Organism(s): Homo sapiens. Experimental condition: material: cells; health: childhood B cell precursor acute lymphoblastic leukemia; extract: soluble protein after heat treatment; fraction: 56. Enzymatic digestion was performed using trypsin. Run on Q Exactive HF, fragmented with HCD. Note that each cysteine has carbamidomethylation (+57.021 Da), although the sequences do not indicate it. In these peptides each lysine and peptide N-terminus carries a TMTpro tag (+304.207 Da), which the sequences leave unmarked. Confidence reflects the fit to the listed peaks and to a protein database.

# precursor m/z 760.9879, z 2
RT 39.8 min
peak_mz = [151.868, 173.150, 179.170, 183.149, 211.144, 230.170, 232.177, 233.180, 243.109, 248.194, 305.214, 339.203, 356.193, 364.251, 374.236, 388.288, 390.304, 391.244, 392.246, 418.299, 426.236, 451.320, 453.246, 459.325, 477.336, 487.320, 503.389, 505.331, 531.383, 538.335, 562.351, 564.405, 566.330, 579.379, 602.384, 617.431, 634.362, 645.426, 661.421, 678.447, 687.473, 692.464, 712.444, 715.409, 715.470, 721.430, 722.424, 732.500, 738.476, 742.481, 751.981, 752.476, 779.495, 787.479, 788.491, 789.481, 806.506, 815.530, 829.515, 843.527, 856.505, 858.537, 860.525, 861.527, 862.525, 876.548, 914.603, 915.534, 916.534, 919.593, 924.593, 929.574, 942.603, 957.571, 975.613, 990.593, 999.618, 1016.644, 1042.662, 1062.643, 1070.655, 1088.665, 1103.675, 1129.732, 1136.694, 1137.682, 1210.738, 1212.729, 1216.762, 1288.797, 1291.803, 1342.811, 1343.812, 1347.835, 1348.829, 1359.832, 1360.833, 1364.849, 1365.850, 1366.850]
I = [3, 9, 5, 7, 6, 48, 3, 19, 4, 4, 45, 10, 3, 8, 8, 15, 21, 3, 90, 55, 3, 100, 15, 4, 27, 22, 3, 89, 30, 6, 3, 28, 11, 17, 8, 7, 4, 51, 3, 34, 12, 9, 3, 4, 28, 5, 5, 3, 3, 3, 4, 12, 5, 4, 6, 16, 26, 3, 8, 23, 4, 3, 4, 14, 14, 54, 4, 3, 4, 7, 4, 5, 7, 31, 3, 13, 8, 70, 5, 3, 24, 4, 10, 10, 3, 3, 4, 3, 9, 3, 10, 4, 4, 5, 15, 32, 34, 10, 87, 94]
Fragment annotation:
451.32,y_1 +K
579.38,y_2 +Q
692.46,y_3 +L
779.50,y_4 +S
876.55,y_5 +P
990.59,y_6 +N
1103.68,y_7 +L
418.30,b_1 +L
531.38,b_2 +L
645.43,b_3 +N
742.48,b_4 +P
829.52,b_5 +S
942.60,b_6 +L
1070.66,b_7 +Q
562.35,y_2-17
858.54,y_5-18
924.59,b_6-18
390.30,a_1
503.39,a_2
617.43,a_3
914.60,a_6
1042.66,a_7
751.98,parent-18(2+)
752.48,parent-17(2+)
426.24,int(PSLQ)
305.21,whole tag
ID: LLNPSLQK
Certainty: 99%
Mods: only the fixed ones
Monoisotopic mass: 1519.9583 Da
Share of listed intensity explained: 31%
Bond coverage: 7 of 7
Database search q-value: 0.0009
From protein: Exportin-5 (XPO5, Q9HAV4)
Protein positions: 1133-1140
Taxon: Homo sapiens
Measured neutral mass: 1519.961 Da